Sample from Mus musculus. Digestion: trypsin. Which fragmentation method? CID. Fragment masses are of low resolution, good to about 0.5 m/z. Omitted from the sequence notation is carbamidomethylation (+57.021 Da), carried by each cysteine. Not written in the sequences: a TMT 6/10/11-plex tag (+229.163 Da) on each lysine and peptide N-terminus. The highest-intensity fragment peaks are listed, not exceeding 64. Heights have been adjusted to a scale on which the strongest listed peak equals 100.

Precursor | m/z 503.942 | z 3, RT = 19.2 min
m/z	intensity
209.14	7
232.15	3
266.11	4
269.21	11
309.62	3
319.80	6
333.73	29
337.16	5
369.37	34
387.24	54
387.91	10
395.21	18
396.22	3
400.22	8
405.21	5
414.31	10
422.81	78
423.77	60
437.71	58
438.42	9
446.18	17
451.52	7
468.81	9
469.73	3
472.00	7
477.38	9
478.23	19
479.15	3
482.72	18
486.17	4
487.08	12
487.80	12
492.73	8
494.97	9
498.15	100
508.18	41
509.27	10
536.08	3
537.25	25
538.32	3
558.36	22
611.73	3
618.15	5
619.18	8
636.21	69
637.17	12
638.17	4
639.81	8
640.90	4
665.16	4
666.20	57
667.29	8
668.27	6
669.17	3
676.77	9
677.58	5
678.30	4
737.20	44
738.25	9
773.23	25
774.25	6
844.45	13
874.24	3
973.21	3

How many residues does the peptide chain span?
The peptide is 11 residues long.

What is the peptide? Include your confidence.
GLHEAHQLYGR (confidence 0.99)

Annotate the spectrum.
498.15 [precursor-H2O(3+)] | 422.81 [y7(2+)] | 636.21 [y5] | 437.71 [b6(2+)] | 666.20 [b4] | 387.24 [y6(2+)] | 737.20 [b5] | 508.18 [y4] | 369.37 [b5(2+)] | 333.73 [b4(2+)] | 773.23 [y6] | 537.25 [b3] | 558.36 [b8(2+)] | 478.23 [y8-H2O(2+)] | 395.21 [y3] | 446.18 [b10(3+)] | 844.45 [y7] | 487.08 [y8(2+)] | 637.17 [y5 M+1] | 269.21 [b3(2+)] | 738.25 [b5 M+1] | 400.22 [b2] | 667.29 [b4 M+1] | 492.73 [b7-H2O(2+)] | 639.81 [b9(2+)] | 774.25 [y6 M+1] | 396.22 [y3 M+1] | 538.32 [b3 M+1] | 874.24 [b6] | 232.15 [y2]

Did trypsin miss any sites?
The peptide contains none.

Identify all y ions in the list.
y2, y3, y4, y5, y6, y7 and y8.